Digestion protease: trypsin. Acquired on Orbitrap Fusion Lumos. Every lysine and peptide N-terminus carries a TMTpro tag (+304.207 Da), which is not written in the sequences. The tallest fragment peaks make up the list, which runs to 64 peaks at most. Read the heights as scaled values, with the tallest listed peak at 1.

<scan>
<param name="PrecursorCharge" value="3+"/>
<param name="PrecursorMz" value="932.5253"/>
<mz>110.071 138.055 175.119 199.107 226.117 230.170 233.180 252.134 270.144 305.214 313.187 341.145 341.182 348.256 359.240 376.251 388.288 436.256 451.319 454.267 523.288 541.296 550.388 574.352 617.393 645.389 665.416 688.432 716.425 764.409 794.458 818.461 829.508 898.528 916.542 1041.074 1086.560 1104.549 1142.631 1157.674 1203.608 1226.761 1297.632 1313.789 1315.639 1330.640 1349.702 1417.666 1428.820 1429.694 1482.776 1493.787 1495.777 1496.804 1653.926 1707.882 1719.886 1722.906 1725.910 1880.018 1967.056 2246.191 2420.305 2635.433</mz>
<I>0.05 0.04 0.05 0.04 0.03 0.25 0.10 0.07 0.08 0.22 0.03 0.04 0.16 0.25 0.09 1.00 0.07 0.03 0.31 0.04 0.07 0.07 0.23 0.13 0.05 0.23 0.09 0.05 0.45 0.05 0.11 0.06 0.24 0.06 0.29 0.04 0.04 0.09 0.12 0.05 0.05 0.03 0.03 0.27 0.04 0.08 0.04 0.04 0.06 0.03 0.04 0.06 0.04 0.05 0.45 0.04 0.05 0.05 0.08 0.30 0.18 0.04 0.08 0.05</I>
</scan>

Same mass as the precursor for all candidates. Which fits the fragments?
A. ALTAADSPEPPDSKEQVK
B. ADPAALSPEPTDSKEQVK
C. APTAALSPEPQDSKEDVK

The answer is C.

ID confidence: 0.99
Peak assignments: 199.107 [int(PT)], 226.117 [int(PQ)], 252.134 [int(PTA-H2O)], 270.144 [int(PTA)], 305.214 [intact tag], 341.145 [int(PQD)], 341.182 [int(PTAA)], 348.256 [a1], 376.251 [b1], 451.319 [y1], 454.267 [int(PTAAL)], 541.296 [int(PTAALS)], 550.388 [y2], 574.352 [b3], 617.393 [a4], 645.389 [b4], 665.416 [y3], 688.432 [a5], 716.425 [b5], 764.409 [int(DSKE)], 794.458 [y4], 818.461 [y9-H2O²⁺], 829.508 [b6], 898.528 [b7-H2O], 916.542 [b7], 1142.631 [b9], 1226.761 [y5], 1313.789 [y6], 1428.820 [y7], 1482.776 [b12], 1653.926 [y9], 1880.018 [y11], 1967.056 [y12], 2246.191 [b16], 2420.305 [y17]